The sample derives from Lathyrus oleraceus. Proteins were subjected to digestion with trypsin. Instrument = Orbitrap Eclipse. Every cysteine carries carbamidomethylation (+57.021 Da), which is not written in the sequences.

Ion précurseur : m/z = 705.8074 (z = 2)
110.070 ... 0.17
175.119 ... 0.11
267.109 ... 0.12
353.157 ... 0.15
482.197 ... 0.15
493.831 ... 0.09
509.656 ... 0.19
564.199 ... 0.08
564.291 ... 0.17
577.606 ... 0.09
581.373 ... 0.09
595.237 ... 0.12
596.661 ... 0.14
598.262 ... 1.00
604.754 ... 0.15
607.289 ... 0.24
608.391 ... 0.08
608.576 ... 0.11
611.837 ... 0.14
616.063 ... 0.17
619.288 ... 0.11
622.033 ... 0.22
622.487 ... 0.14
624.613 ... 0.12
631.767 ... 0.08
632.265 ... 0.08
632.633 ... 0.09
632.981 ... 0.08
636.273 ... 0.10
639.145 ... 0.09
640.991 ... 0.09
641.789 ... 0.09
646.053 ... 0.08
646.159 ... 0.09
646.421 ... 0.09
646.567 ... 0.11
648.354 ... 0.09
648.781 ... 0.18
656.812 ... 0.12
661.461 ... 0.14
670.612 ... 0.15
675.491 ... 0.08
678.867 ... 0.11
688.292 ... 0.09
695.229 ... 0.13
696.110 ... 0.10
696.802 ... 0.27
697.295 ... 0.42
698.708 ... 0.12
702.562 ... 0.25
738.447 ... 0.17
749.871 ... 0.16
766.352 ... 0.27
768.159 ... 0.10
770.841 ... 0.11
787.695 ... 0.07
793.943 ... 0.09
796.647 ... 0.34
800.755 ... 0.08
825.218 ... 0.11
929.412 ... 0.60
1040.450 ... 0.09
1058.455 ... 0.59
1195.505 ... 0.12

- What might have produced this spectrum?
  NTHEYSDCTKR
Conf.: 99%

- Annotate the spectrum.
  110.070: H immonium, 175.119: y1, 267.109: internal HE, 353.157: b3, 482.197: b4, 564.291: y4, 598.262: y9(2+), 648.781: y10(2+), 696.802: p-H2O(2+), 697.295: p-NH3(2+), 766.352: y6, 929.412: y7, 1040.450: y8-H2O, 1058.455: y8, 1195.505: y9

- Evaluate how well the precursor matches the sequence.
  From the calculated m/z, 705.8070, an error of +0.6 ppm follows.

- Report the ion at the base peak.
  You are looking at y9(2+) at m/z 598.262, which corresponds to the last 9 residues (HEYSDCTKR), charge 2+.

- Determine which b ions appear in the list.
  b3 and b4.

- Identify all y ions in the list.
  y1, y4, y6, y7, y8, y9 and y10.